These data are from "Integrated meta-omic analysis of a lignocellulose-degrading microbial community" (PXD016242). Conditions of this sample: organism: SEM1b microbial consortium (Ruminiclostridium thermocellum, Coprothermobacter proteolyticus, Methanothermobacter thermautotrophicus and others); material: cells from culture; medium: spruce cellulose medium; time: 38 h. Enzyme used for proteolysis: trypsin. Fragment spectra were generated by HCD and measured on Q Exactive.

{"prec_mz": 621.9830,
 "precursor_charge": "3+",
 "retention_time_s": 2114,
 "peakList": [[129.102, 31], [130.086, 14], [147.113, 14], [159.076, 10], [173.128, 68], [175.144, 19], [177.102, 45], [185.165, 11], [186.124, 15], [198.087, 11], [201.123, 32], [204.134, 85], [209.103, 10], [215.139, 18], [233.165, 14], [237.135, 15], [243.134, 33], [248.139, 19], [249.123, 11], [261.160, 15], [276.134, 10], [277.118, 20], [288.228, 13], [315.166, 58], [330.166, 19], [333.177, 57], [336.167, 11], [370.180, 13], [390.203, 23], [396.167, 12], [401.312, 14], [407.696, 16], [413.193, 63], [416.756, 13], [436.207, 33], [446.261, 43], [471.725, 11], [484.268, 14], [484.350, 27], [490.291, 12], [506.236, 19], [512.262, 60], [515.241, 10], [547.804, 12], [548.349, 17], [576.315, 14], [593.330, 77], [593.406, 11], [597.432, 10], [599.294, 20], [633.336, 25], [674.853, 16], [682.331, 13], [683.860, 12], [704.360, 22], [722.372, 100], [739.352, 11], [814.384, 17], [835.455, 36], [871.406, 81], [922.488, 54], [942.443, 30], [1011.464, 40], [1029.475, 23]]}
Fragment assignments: 129.102 y1-18, 130.086 y1-17, 147.113 y1, 159.076 internal-TG, 173.128 internal-SL-28, 177.102 a1, 186.124 y2-18, 201.123 internal-SL, 204.134 y2, 209.103 internal-AH, 215.139 internal-LE-28, 233.165 internal-FL-28, 237.135 internal-HV, 243.134 internal-LE, 248.139 a2, 249.123 internal-EF-28, 261.160 internal-FL, 276.134 b2, 277.118 internal-EF, 315.166 y3-18, 330.166 internal-SLE, 333.177 y3, 370.180 b7-18^2, 390.203 internal-LEF, 407.696 b8^2, 413.193 b3, 436.207 b9^2, 446.261 y4, 471.725 b10^2, 484.268 a4, 506.236 b11-18^2, 512.262 b4, 515.241 b11^2, 593.330 y5, 599.294 b5, 682.331 b6-18, 704.360 y6-18, 722.372 y6, 739.352 b7-18, 814.384 b8, 835.455 y7, 871.406 b9, 922.488 y8, 942.443 b10, 1011.464 b11-18, 1029.475 b11
Best hit: [+57.0215]-FAHVSTGGGASLEFLEGK (confidence 40%); else FAH[+57.0215]VSTGGGASLEFLEGK (confidence 15%)
Positional isomers that this scan does not fully resolve.